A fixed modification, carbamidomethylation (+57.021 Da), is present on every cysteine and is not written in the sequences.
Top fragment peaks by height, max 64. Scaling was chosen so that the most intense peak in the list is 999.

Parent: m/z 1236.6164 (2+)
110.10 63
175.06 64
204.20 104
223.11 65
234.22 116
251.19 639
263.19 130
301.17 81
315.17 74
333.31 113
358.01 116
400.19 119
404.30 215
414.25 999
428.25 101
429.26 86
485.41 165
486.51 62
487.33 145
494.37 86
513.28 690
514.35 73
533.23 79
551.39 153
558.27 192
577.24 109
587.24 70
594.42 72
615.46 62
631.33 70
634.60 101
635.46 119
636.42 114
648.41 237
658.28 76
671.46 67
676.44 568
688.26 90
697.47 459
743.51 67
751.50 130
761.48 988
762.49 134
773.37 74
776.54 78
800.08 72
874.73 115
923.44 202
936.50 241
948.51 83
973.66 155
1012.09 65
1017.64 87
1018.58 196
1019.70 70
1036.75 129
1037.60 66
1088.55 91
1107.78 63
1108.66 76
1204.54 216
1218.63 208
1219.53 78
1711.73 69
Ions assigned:
204.20 → y2+
333.31 → y3+
404.30 → y4+
551.39 → y5+
761.48 → y7+
874.73 → y8+
973.66 → y9+
1088.55 → y10+
251.19 → b2+
414.25 → b3+
513.28 → b4+
676.44 → b5+
773.37 → b6+
936.50 → b7+
635.46 → b10++
800.08 → b13++
315.17 → y3-H2O+
533.23 → y5-H2O+
743.51 → y7-H2O+
234.22 → b2-NH3+
658.28 → b5-H2O+
223.11 → a2+
485.41 → a4+
648.41 → a5+
110.10 → immonium H
514.35 → b4+ M+1
762.49 → y7+ M+1
First choice: LHYVYPYPHVDDVIPLM[+15.9949]AEGK
Probability: 0.99
Mods: oxidation on M17
Monoisotopic mass: 2471.2195 Da
Error: -0.5 ppm
Explained intensity: 61%
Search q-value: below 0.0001
Measured neutral mass: 2471.218 Da

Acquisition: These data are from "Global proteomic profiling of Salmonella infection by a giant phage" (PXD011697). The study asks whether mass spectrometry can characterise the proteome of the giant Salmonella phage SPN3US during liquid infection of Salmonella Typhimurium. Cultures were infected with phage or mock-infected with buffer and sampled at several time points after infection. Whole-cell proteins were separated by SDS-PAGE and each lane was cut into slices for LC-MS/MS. Conditions of this sample: organism: Salmonella enterica serovar Typhimurium; material: cells; medium: M9CA medium with glucose. Proteins were proteolysed with trypsin. Measured on Orbitrap Fusion Lumos. MS2 resolution: low (0.5 m/z tolerance).